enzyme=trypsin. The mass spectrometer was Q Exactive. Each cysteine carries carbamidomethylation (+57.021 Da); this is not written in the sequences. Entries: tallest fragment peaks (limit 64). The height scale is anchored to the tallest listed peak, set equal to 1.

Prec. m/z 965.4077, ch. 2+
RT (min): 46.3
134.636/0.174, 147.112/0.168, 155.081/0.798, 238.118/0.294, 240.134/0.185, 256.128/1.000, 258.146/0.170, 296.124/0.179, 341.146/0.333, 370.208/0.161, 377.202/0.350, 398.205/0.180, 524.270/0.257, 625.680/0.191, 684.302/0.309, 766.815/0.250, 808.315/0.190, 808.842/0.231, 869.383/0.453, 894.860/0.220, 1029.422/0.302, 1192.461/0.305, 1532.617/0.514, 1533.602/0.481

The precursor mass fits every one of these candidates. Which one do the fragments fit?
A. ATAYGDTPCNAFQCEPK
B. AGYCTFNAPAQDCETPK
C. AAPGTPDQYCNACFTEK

AAPGTPDQYCNACFTEK, listed as C. Per candidate, the matched b and y ions number 1 for A, 1 for B and 11 for C.

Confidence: very strong
Annotation: y1 at 147.112, y3 at 377.202, y4 at 524.270, y5 at 684.302, y7 at 869.383, y8 at 1029.422, y9 at 1192.461, y12 at 1532.617, y12^2 at 766.815, b3 at 240.134, b5 at 398.205, y2-18 at 258.146, y13-18^2 at 808.315, a5 at 370.208, int. PG at 155.081, int. PGT-18 at 238.118, int. PGT at 256.128, int. PDQ at 341.146